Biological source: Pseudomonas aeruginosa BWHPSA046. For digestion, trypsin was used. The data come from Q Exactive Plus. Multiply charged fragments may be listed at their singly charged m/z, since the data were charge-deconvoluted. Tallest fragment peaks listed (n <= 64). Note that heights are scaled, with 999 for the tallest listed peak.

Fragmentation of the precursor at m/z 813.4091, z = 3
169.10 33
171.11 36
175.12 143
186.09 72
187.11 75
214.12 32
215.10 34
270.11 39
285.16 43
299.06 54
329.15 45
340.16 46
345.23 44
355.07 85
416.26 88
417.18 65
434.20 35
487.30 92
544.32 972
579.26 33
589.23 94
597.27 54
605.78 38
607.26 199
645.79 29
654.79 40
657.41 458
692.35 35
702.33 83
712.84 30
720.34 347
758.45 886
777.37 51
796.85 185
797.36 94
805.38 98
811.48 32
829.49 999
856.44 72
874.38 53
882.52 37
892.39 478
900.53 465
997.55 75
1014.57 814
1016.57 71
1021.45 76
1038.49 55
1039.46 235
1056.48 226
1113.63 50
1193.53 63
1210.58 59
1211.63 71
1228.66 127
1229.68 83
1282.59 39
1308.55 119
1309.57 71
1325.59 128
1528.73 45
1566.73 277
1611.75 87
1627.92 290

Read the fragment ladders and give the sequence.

With a charge of 3+, the precursor at m/z 813.4091 amounts to 2437.205 Da as a neutral molecule.

The y-ion series, read from the C-terminus, with a start of 19.018 (water plus a proton):
y1 175.12: +156.10 = R
y3 345.23: +170.11 = a mass that would fit A + V, or G + L/I
y4 416.26: +71.03 = A
y5 487.30: +71.04 = A
y6 544.32: +57.02 = G
y7 657.41: +113.09 = L/I
y8 758.45: +101.04 = T
y9 829.49: +71.04 = A
y10 900.53: +71.04 = A
y11 1014.57: +114.04 = N
y12 1113.63: +99.06 = V
y13 1228.66: +115.03 = D
From the end of the y ladder to the whole peptide (MH+): 1209.55 = residues not identified by this step

With a proton (1.007) as the starting point, the b ladder from the N-terminus reads:
b 607.26: +606.25 = residues not identified by this step
b 720.34: +113.08 = L/I
b 777.37: +57.03 = G
b 892.39: +115.02 = D
b 1039.46: +147.07 = F
b 1325.59: +286.13 = residues not identified by this step

The complement of y 1228.66 lies 171.10 from b 1039.46: K(+43.01)

The steps fix {606.25}LGDFK[+43.0058]DVNAATLGAA{170.11}R, where a mass stands for residues that they leave open. I and L are not distinguished.

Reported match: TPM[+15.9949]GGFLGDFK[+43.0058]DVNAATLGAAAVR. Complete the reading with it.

606.25 Da is TPM[+15.9949]GGF, whose residues add up to 606.247.
170.11 Da is AV, whose residues add up to 170.106.
Peptide mass: 2437.206 Da (calculated).

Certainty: 0.85
What each peak is:
a2 171.11
y1 175.12
internal-NA 186.09
internal-DV-CO 187.11
internal-VN 214.12
internal-DV 215.10
internal-VNA 285.16
internal-DVN 329.15
y3 345.23
y4 416.26
internal-DFK[+43.0058] 434.20
y5 487.30
y6 544.32
a6 579.26
b11-NH3++ 597.27
b11++ 605.78
b6 607.26
b12-NH3++ 654.79
y7 657.41
a7 692.35
b7-H2O 702.33
b13++ 712.84
b7 720.34
y8 758.45
b8 777.37
b15-NH3++ 796.85
b15++ 805.38
y9-H2O 811.48
y9 829.49
b9-H2O 874.38
y10-H2O 882.52
b9 892.39
y10 900.53
y11-NH3 997.55
y11 1014.57
b10-H2O 1021.45
b21-H2O++ 1038.49
b10 1039.46
y12 1113.63
b11-NH3 1193.53
y13-NH3 1211.63
y13 1228.66
b12-NH3 1308.55
b12 1325.59